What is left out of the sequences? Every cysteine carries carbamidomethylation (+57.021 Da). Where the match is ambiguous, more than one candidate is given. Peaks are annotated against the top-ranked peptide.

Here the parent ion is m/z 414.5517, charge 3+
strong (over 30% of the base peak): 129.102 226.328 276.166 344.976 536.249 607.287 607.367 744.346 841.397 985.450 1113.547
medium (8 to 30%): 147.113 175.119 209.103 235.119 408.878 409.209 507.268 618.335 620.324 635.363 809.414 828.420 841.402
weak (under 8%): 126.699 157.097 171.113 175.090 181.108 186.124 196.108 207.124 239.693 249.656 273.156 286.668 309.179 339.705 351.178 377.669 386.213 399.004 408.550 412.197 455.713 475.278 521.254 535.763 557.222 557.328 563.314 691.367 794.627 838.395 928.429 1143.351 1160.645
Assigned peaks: 129.10 is b2 2+, 175.12 is y1, 181.11 is int(HA-CO), 186.12 is int(KG), 207.12 is int(PH-CO), 209.10 is int(HA), 235.12 is int(PH), 249.66 is b5 2+, 273.16 is int(KGS), 276.17 is y2, 309.18 is b6-H2O 2+, 408.55 is prec-H2O 3+, 408.88 is prec-NH3 3+, 409.21 is prec-NH3 3+ iso1, 412.20 is y7-H2O 2+, 455.71 is y8-H2O 2+, 536.25 is y4, 607.29 is y5, 607.37 is a6, 618.34 is b6-NH3, 635.36 is b6, 744.35 is y6, 841.40 is y7, 928.43 is y8, 985.45 is y9, 1113.55 is y10
ID: KKGSPHAMETR (almost certain)
Modifications: none
Calculated monoisotopic mass: 1240.6346 Da
Precursor error: -1.1 ppm
Explained intensity: 68%
Bonds covered: 9 of 10
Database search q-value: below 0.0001
Organism: Rattus norvegicus

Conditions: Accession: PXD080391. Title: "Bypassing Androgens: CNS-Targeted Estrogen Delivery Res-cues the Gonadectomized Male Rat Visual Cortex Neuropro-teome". The sample derives from Rattus norvegicus. Digest: trypsin. Measurements were performed with Orbitrap Exploris 480 as the instrument.